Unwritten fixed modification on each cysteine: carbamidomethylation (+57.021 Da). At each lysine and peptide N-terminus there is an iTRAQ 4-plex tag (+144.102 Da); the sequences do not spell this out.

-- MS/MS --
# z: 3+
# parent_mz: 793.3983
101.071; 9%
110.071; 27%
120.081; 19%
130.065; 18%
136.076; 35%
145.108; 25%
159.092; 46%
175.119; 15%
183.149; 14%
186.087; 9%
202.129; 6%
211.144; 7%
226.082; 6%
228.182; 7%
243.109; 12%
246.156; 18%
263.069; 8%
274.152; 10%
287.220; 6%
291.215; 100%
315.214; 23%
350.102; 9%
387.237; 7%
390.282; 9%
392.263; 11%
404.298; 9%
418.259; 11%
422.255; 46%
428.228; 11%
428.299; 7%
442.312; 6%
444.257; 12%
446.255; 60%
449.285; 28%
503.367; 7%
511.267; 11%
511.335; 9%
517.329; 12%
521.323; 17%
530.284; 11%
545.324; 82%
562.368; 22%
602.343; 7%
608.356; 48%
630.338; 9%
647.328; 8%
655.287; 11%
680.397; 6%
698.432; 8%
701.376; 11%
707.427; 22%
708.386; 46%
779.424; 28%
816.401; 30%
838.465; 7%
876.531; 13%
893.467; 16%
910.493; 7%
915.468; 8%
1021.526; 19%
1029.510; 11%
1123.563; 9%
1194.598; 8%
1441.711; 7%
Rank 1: GLMVYANQVASDM(+15.99)MVSVMK
ID confidence: strong, 95%
Calculated mass: 2377.1758 Da | Cleavages seen: 14 of 18 | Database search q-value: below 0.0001 | Order not fixed by the main ion series: V9-M13
Ion assignments:
y1	291.215
b4	545.324
b3	446.255
y4	608.356
b5	708.386
y2	422.255
imm Y	136.076
b6	779.424
tag ion	145.108
b2	315.214
y5	707.427
b8	1021.526
y3	521.323
b7	893.467
int(NQ)	243.109
a4	517.329
a3	418.259
int(SDM(+15.99))	350.102
imm Q	101.071
y9-CH4SO	1123.563
int(AN)	186.087
int(DM(+15.99))	263.069
y10-CH4SO	1194.598
y6	838.465
b1	202.129
a5	680.397
a2	287.220

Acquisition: The specimen is from Mus musculus. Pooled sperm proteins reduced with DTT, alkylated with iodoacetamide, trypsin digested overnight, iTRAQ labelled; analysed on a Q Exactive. Sample conditions: material: sperm; itraq mix: Cmtm4 knockout and wild type. The proteins underwent trypsin digestion. Mass spectrometer used: Q Exactive.